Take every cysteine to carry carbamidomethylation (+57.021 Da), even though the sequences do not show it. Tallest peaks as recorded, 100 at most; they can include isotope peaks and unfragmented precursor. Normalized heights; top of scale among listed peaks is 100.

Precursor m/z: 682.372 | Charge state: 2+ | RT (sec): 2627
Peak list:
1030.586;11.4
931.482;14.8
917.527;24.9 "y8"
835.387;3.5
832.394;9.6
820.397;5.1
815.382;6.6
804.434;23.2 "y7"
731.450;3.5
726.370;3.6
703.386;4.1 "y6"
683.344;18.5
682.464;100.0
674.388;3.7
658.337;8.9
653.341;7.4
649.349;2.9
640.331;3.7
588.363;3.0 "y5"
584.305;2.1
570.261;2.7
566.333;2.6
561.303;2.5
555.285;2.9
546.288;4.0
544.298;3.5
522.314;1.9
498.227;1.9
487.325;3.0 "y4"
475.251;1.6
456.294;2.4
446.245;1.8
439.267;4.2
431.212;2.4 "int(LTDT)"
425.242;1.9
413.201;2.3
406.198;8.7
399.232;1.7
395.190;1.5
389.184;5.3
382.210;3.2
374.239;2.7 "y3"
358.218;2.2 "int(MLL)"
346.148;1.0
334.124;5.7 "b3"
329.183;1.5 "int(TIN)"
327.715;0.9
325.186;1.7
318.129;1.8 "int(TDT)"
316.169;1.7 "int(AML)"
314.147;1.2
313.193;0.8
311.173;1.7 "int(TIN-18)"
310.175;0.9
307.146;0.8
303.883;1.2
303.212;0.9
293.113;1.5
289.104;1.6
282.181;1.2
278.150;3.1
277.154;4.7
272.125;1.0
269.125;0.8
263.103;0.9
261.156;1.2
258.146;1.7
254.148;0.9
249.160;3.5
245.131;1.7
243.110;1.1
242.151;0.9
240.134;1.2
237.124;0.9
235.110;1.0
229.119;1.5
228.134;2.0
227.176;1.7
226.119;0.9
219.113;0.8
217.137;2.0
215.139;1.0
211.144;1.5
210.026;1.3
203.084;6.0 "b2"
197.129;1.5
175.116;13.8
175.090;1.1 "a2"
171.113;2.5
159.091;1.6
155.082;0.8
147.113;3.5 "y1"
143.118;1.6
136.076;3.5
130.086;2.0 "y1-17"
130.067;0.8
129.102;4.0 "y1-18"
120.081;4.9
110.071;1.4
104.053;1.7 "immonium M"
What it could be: {"MAMLLTDTINIK": "99%"}
Modifications: none
Calculated mass: 1362.7251 Da
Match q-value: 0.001
Protein match: Lysine--tRNA ligase (PPAR00522_LOCUS17326, A0A7S0YMZ5)
Location: 611-622
Measured neutral mass: 1362.729 Da

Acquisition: Species: Polytomella sp. SAG 198.80. Experimental condition: strain: SAG 198.80; material: cells; medium: HBP medium with butyrate (1 gC/L); time: exponential growth phase. Digested with trypsin. Note that the instrument was Q Exactive HF.